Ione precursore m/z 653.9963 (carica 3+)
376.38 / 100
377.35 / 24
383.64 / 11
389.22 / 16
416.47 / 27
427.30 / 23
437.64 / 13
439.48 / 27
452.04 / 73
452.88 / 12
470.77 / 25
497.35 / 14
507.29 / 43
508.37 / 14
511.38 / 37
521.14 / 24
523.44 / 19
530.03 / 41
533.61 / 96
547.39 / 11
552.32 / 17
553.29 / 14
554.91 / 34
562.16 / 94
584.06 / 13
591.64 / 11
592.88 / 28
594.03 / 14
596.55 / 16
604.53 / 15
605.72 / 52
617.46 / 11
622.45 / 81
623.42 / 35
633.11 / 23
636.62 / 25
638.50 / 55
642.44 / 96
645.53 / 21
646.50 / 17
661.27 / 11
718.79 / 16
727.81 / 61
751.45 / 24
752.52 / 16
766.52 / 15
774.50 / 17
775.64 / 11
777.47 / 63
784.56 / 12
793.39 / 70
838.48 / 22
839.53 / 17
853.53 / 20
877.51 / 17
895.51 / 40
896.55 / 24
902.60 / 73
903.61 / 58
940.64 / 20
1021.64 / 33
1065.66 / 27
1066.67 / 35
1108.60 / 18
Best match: [+229.1629]-ESTVQGAYGSEDMK[+229.1629], probability 99%
Error: +0.5 ppm | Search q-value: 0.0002 | Source protein: General transcription factor IIE subunit 1 (GTF2E1, P29083) | Protein's organism: Homo sapiens | Order not fixed by the main ion series: E1-T3, V4-Q5, G6-A7
Identified fragments:
376.38: y1
377.35: y1 M+1
452.04: b7 2+
507.29: y2
508.37: y2 M+1
530.03: y7 2+
533.61: b8 2+
547.39: b3
562.16: b9 2+
596.55: b10-H2O 2+
605.72: b10 2+
622.45: y3
623.42: y3 M+1
727.81: b12 2+
751.45: y4
774.50: b5
838.48: y5
877.51: y6-H2O
895.51: y6
896.55: y6 M+1
902.60: b7
1065.66: b8

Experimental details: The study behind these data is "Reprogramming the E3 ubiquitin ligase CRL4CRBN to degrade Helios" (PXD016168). Derived from Homo sapiens. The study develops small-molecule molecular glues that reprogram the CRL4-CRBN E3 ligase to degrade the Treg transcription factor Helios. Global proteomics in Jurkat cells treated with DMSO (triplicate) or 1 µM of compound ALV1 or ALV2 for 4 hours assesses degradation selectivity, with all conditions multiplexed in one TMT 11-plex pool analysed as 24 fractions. The sample: run type: fraction series; strain: Jurkat; material: cells; health: T-cell acute lymphoblastic leukemia cell line; time: 4 hours; tmt channels: vehicle (DMSO) x3, ALV1 1 µM, ALV2 1 µM; fraction: 18. Digestion: trypsin. Fragment spectra were generated by CID and measured on Orbitrap Fusion Lumos. Expect fragment mass errors of up to 0.5 m/z.